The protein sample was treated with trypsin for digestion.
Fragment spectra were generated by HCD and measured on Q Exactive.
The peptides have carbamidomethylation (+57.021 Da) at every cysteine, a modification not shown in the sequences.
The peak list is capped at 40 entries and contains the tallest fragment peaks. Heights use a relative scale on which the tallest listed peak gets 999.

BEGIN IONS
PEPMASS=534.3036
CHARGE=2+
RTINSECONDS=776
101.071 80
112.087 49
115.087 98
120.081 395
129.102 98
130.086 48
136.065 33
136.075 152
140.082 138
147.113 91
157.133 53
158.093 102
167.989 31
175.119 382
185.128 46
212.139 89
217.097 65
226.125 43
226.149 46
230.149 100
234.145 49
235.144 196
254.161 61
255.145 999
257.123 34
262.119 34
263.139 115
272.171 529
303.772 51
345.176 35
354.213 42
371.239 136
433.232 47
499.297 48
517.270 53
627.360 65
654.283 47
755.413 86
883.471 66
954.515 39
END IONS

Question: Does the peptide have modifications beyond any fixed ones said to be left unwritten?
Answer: No reportable modification.

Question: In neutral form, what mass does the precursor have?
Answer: Using (m/z − 1.00728) × 2, the mass is 1066.593 Da.

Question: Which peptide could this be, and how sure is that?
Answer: IAQQQQPVR - confident

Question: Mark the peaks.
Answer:
mz,ion
101.071,imm. Q
112.087,imm. R-NH3
157.133,a2+
158.093,y1-NH3+
175.119,y1+
185.128,b2+
354.213,y3-NH3+
371.239,y3+
499.297,y4+
627.360,y5+
755.413,y6+
883.471,y7+
954.515,y8+

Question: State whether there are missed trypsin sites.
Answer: The peptide contains none.

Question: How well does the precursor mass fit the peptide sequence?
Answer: +4.0 ppm, based on a calculated m/z of 534.3014.

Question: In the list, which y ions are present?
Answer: y1, y3, y4, y5, y6, y7 and y8.

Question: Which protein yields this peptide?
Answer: Elongator complex protein 1 (Elp1, Q9VGK7), residues 1149 to 1157; it is shared, with other genes numbering 1.